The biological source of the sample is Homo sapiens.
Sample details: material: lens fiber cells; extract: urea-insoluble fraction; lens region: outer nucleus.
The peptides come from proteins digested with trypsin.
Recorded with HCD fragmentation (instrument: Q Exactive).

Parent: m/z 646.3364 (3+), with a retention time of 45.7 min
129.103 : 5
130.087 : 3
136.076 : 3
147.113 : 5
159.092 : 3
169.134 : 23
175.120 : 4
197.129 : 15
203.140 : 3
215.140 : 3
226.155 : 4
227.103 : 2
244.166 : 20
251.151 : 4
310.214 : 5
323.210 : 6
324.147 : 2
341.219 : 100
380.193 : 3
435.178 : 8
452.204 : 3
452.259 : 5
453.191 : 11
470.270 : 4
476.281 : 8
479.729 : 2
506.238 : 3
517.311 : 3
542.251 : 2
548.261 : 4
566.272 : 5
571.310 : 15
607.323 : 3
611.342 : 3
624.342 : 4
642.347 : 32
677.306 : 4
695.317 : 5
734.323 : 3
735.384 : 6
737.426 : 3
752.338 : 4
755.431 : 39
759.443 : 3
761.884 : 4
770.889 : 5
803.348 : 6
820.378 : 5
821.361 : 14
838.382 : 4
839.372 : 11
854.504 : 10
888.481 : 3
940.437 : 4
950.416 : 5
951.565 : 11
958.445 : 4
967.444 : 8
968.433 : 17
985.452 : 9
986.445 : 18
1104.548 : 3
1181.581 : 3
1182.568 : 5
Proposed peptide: Q[+0.9840]WHLEGSFPVLATEPPK (very high)
Mods: deamidation on Q1 | Chemical formula: C91H133N21O26 | Share of listed intensity explained: 81% | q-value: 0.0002 | From protein: Beta-crystallin B1 (CRYBB1, P53674) | Protein positions: 236-252 | Observed mass: 1935.987 Da | Order not shown by the fragments: Q1-H3, T13-E14
Ions assigned: y1-H2O+ (129.103), y1-NH3+ (130.087), y1+ (147.113), W immonium (159.092), int. PV-CO (169.134), int. PV (197.129), y2-H2O+ (226.155), int. EP (227.103), y2+ (244.166), int. HL (251.151), int. PVL (310.214), y3-H2O+ (323.210), int. WH (324.147), y3+ (341.219), int. HLE (380.193), b3-H2O+ (435.178), b3+ (453.191), y9++ (476.281), b9++ (542.251), b4-H2O+ (548.261), b4+ (566.272), y5+ (571.310), int. PVLATE (611.342), y6-H2O+ (624.342), y6+ (642.347), b5-H2O+ (677.306), b5+ (695.317), b6-H2O+ (734.323), y7-H2O+ (737.426), b6+ (752.338), y7+ (755.431), b7-H2O+ (821.361), b7+ (839.372), y8+ (854.504), y9+ (951.565), a8+ (958.445), b8-H2O+ (968.433), b8+ (986.445), b10+ (1182.568)